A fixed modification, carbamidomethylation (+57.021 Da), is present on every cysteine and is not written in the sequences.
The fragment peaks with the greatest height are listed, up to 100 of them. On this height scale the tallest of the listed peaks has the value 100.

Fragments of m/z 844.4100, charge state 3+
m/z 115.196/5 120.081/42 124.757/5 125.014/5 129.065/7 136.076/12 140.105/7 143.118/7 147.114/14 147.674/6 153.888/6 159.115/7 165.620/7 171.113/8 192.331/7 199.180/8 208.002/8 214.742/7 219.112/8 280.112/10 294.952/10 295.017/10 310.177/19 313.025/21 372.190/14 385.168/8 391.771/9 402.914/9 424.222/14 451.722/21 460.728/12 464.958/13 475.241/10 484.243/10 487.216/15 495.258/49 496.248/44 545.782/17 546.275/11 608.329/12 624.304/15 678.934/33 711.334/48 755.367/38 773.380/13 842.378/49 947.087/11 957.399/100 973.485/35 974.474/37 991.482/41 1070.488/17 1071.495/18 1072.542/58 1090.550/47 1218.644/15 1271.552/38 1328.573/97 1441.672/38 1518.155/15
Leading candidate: QTLGQTGSFAVIGSNLDMSEANYK (confident)
PTMs: none
Formula: C108H171N29O39S
Mass error: +2.8 ppm
Bonds covered: 14 of 23
Protein's organism: Homo sapiens
Precursor neutral mass: 2530.208 Da
Stretches of unproven order: Q1-S8, F9-A10, S14-N15
Labelled peaks:
immonium F 120.081
immonium Y 136.076
internal LG-CO 143.118
y1 147.114
internal LG 171.113
internal FA 219.112
y2 310.177
internal IGSN 372.190
y3 424.222
y4 495.258
y5 624.304
y6 711.334
b8-H2O 755.367
b8 773.380
y7 842.378
y8 957.399
b10-H2O 973.485
b10-NH3 974.474
b10 991.482
y9 1070.488
y9 iso1 1071.495
b11-H2O 1072.542
b11 1090.550
y11 1271.552
y12 1328.573
y13 1441.672

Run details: Origin (species): Homo sapiens. These are HCD spectra.